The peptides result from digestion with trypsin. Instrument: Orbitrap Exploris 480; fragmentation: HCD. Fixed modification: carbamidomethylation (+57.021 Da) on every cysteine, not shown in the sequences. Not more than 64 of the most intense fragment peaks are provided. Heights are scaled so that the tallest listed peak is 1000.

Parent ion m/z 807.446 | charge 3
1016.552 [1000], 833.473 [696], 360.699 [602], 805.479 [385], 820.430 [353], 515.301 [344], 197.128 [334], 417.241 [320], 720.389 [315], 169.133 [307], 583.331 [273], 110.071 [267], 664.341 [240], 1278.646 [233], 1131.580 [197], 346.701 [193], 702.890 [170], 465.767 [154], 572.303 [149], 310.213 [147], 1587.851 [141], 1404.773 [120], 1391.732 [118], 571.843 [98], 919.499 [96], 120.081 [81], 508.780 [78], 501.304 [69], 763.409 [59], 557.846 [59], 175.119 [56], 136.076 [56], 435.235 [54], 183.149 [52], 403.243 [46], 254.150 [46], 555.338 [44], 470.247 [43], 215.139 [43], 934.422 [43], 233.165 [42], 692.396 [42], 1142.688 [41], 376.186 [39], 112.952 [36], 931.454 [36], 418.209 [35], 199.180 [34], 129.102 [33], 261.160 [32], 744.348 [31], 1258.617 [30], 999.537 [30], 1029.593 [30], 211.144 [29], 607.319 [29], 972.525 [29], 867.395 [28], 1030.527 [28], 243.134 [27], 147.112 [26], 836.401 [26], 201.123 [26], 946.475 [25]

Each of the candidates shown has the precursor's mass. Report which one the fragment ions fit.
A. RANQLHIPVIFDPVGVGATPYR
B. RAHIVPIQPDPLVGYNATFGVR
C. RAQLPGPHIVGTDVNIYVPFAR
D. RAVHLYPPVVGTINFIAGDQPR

Answer: A

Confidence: firm
Peak identities: 1016.55: y10 | 833.47: b7 | 360.70: b6^2 | 805.48: a7 | 820.43: y8 | 515.30: b9^2 | 197.13: int PV | 417.24: b7^2 | 720.39: b6 | 169.13: int PV-CO | 583.33: b5 | 110.07: imm H | 664.34: y6 | 1278.65: y12 | 1131.58: y11 | 702.89: b12^2 | 465.77: b8^2 | 310.21: int IPV | 1587.85: y15 | 1404.77: b12 | 1391.73: y13 | 571.84: b10^2 | 919.50: y9 | 120.08: imm F | 508.78: y10^2 | 763.41: y7 | 175.12: y1 | 136.08: imm Y | 435.24: y3 | 183.15: int IP-CO | 254.15: int PVG | 555.34: a5 | 470.25: b4 | 233.17: int IF-CO | 692.40: a6 | 1142.69: b10 | 376.19: int IFD | 418.21: y3-NH3 | 261.16: int IF | 1029.59: b9 | 211.14: int IP | 607.32: y5